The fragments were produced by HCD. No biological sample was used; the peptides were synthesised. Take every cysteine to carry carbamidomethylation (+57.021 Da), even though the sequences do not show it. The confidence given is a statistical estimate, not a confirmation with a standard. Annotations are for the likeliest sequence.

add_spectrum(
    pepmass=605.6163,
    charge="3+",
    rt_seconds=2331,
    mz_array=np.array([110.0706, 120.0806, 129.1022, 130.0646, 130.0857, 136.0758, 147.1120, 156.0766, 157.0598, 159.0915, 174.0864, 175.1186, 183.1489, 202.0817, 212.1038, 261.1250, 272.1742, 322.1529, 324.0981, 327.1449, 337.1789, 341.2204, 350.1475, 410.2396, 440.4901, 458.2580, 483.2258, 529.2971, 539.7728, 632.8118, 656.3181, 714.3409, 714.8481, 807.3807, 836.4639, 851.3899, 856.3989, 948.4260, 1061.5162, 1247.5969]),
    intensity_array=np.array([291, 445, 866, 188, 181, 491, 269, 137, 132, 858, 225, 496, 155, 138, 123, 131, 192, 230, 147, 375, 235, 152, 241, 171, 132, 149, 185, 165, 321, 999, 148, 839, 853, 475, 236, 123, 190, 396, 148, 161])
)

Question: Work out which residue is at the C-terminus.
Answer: Arginine, i.e. R.

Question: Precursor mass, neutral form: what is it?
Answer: In daltons, 1813.827, from (m/z − 1.00728) × 3.

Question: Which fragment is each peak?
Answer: 632.81 y9++, 159.09 imm. W, 714.85 y10++ M+1, 714.34 y10++, 175.12 y1, 136.08 imm. Y, 807.38 y11++, 948.43 y7-NH3, 539.77 y8++, 350.15 internal-WY, 337.18 y5++, 322.15 internal-WY-CO, 174.09 a2, 483.23 y7++, 1247.60 y9-NH3, 656.32 y5-NH3, 1061.52 y8-NH3, 202.08 b2

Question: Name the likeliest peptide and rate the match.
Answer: NSWYWLYENRNNR
Match probability: 99%